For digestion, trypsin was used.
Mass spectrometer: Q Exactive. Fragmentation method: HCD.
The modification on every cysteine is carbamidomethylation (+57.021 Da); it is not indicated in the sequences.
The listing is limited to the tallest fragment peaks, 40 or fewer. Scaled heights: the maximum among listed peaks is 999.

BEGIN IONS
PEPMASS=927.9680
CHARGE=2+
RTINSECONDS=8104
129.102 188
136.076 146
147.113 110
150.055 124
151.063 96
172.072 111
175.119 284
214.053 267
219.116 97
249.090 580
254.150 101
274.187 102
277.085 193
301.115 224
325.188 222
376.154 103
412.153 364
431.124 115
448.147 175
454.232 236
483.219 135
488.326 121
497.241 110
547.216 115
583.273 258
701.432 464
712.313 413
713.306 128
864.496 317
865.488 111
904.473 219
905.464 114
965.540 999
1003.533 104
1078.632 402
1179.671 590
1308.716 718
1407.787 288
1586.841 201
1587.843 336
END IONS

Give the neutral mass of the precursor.
1853.921 Da. Working: subtract the proton mass 1.00728 from the m/z, then multiply by 2.

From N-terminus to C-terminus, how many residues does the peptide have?
Residues: 17.

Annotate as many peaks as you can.
175.119: y1 | 274.187: y2 | 488.326: y4 | 701.432: y7 | 864.496: y8 | 965.540: y9 | 1078.632: y10 | 1179.671: y11 | 1308.716: y12 | 1407.787: y13 | 172.072: b2 | 301.115: b3 | 448.147: b4 | 547.216: b5 | 431.124: b4-NH3 | 483.219: b5-CH4SO | 713.306: b7-CH4SO | 249.090: internal EM(ox)-CO | 277.085: internal EM(ox) | 376.154: internal EM(ox)V | 136.076: imm Y

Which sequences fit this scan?
  GNEM(ox)VETITYGGVTLVR: 0.99

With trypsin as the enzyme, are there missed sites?
There are none.

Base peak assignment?
m/z 965.540 = y9; the last 9 residues (TYGGVTLVR), charge 1+.

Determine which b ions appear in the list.
b2, b3, b4 and b5.